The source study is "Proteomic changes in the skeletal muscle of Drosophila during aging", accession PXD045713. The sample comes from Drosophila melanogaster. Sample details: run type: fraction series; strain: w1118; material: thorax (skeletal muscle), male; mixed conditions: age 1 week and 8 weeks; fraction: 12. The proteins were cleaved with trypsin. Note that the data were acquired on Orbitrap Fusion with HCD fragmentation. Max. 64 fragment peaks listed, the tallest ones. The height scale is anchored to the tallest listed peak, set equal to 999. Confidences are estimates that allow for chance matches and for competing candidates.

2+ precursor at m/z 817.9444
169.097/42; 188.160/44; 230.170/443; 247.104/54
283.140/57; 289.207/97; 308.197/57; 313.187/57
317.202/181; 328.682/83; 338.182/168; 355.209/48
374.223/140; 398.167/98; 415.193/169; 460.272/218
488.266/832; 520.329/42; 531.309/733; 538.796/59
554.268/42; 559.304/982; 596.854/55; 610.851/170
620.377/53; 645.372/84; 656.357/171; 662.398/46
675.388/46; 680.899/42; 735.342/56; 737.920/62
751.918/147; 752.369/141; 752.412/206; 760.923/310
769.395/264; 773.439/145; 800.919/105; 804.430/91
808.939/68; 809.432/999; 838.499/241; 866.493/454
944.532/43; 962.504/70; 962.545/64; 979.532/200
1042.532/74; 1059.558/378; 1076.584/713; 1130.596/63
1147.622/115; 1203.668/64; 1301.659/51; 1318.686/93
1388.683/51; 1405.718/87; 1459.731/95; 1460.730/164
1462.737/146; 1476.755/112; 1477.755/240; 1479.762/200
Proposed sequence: [TMT6plex]-SGNAPPLPTRPANN [0.99]
Mods: a TMT 6/10/11-plex tag on the N-terminus
Molecular formula: C67[13C]4H116N21[15N]O22
Monoisotopic mass: 1633.8739 Da
Matched intensity: 75%
Bonds covered: 9 of 13
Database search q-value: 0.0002
Protein match: phosphoinositide 5-phosphatase (Synj, Q5U0V7)
Location: 1205-1218
Taxon: Drosophila melanogaster
Measured neutral mass: 1633.874 Da
Peaks accounted for: 247.104 (y2), 415.193 (y4), 769.395 (y7), 979.532 (y9), 1076.584 (y10), 538.796 (y10²⁺), 1147.622 (y11), 1318.686 (y13), 317.202 (b1), 374.223 (b2), 488.266 (b3), 559.304 (b4), 656.357 (b5), 866.493 (b7), 610.851 (b10²⁺), 751.918 (b13²⁺), 398.167 (y4-NH3), 554.268 (y5-NH3), 752.369 (y7-NH3), 962.504 (y9-NH3), 1059.558 (y10-NH3), 1130.596 (y11-NH3), 1301.659 (y13-NH3), 1203.668 (b10-NH3), 289.207 (a1), 460.272 (a3), 531.309 (a4), 838.499 (a7), 808.939 (prec-H2O²⁺), 809.432 (prec-NH3²⁺), 169.097 (int(AP)), 283.140 (int(NAP)), 308.197 (int(PPL)), 355.209 (int(PTR)), 662.398 (int(PPLPTR)), 230.170 (cleaved tag)